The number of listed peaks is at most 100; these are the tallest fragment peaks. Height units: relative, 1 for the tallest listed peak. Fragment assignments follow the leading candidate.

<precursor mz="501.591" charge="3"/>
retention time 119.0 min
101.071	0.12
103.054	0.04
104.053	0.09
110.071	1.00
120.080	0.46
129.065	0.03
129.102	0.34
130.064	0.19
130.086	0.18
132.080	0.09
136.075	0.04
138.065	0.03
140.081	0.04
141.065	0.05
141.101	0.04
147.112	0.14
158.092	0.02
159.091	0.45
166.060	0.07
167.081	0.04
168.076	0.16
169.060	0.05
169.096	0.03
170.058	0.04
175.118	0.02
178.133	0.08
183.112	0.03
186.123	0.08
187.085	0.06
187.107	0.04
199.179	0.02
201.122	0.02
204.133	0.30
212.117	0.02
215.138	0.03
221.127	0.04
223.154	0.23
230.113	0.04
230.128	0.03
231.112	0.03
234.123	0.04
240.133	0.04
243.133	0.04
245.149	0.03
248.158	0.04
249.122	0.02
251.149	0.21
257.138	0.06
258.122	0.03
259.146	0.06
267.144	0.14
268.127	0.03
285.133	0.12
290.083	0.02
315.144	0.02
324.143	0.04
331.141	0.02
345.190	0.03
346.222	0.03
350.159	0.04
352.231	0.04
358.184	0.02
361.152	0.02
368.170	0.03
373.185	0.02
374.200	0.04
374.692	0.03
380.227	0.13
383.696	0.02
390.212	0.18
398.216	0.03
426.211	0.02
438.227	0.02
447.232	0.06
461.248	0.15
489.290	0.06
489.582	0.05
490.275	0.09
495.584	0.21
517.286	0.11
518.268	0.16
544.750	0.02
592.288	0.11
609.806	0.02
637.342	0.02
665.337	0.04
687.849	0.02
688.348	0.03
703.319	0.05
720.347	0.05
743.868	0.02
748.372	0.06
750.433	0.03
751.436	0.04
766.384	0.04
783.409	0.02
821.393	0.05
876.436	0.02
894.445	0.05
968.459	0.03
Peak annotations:
147.11	y1 +K
204.13	y2 +G
390.21	y3 +W
461.25	y4 +A
592.29	y5 +M
720.35	y6 +Q
821.39	y7 +T
968.46	y8 +F
609.81	y10++ +LH
687.85	y12++ +GV
783.41	b7
129.10	y1-H2O
130.09	y1-NH3
186.12	y2-H2O
187.11	y2-NH3
373.19	y3-NH3
703.32	y6-NH3
544.75	y9-NH3++
168.08	b2-H2O
169.06	b2-NH3
267.14	b3-H2O
268.13	b3-NH3
380.23	b4-H2O
517.29	b5-H2O
518.27	b5-NH3
259.15	b5-H2O++
665.34	b6-NH3
766.38	b7-NH3
383.70	b7-NH3++
894.45	b8-NH3
447.23	b8-H2O++
101.07	a1
158.09	a2
495.58	prec-H2O+++
221.13	int(FT-CO)
223.15	int(LH-CO)
230.11	int(TQ)
230.13	int(AW-CO)
231.11	int(FT-H2O)
249.12	int(FT)
251.15	int(LH)
257.14	int(HF-CO)
258.12	int(AW)
285.13	int(HF)
315.14	int(AWG)
331.14	int(QMA)
361.15	int(TQM)
398.22	int(LHF)
104.05	imm. M
110.07	imm. H
120.08	imm. F
159.09	imm. W
688.35	y12++ M+1
Top hit: QGVLHFTQMAWGK
Estimated probability: 0.99
PTMs: none; Molecular formula: C69H103N19O17S; Calculated monoisotopic mass: 1501.7500 Da; Share of listed intensity explained: 76%; Residues the ladder does not order: G2-V3, L4-H5

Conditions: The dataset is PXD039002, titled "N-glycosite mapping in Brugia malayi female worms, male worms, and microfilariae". Species: Brugia malayi. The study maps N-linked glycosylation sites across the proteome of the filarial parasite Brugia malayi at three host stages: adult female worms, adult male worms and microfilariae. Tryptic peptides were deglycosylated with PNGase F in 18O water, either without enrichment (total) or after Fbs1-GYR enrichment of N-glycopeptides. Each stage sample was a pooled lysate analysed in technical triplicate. Experimental condition: material: microfilariae; time: microfilariae; treatment: PNGase F deglycosylation in 18O water; extract: total tryptic peptides (no enrichment). Digestion enzyme: trypsin. Fragmentation: HCD; instrument: Q Exactive.